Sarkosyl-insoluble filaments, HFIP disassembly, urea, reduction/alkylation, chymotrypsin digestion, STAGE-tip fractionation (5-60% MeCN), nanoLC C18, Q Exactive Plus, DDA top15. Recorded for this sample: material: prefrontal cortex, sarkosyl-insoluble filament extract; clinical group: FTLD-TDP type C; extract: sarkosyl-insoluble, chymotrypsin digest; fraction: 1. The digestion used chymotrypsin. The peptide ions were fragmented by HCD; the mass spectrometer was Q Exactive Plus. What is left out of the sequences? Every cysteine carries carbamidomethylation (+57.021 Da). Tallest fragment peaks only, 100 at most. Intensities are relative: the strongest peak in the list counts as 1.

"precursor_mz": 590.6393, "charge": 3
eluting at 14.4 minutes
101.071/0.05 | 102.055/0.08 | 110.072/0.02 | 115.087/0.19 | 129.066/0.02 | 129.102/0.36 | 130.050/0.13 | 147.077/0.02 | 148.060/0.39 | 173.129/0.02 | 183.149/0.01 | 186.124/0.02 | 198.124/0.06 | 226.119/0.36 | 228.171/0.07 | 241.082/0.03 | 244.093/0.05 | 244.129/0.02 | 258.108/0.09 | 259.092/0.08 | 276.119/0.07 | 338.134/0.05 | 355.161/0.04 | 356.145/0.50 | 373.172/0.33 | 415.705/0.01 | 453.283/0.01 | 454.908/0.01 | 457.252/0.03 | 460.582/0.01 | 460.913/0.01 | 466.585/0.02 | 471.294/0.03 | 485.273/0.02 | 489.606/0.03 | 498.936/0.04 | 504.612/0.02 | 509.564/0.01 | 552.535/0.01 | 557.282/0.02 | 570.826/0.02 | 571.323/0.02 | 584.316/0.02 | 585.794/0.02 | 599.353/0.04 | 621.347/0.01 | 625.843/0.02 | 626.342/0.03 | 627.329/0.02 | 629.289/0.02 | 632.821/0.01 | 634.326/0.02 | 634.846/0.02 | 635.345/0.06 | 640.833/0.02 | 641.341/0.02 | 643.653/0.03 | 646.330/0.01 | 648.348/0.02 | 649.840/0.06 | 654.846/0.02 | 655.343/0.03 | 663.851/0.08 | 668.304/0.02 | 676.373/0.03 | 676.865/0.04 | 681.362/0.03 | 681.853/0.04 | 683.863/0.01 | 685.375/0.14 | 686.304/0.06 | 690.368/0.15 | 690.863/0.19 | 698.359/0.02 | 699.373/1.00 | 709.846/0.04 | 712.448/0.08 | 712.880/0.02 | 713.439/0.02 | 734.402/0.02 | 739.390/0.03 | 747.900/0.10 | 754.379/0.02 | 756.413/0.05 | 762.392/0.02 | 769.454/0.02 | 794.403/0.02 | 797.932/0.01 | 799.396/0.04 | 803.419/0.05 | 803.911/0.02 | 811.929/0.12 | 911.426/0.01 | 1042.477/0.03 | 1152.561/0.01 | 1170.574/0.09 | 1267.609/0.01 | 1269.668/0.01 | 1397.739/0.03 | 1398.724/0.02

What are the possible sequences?
#1 VKKDQLGKNEEGAPQE	almost certain

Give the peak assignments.
y1 148.060
y2 276.119
y3 373.172
b2 228.171
b4 471.294
b5 599.353
b7 769.454
b10++ 570.826
b11++ 635.345
b12++ 663.851
b13 1397.739
b13++ 699.373
b14++ 747.900
b15++ 811.929
y1-H2O 130.050
y2-H2O 258.108
y2-NH3 259.092
y3-H2O 355.161
y3-NH3 356.145
b4-H2O 453.283
b11-H2O++ 626.342
b12-H2O++ 654.846
b12-NH3++ 655.343
b13-H2O++ 690.368
b13-NH3++ 690.863
b14-NH3++ 739.390
b15-NH3++ 803.419
internal-GA 129.066
internal-GK 186.124
internal-PQ-CO 198.124
internal-PQ 226.119
internal-DQ 244.093
internal-KD 244.129
internal-KDQL 485.273
imm(Q) 101.071
imm(E) 102.055
b10++ iso1 571.323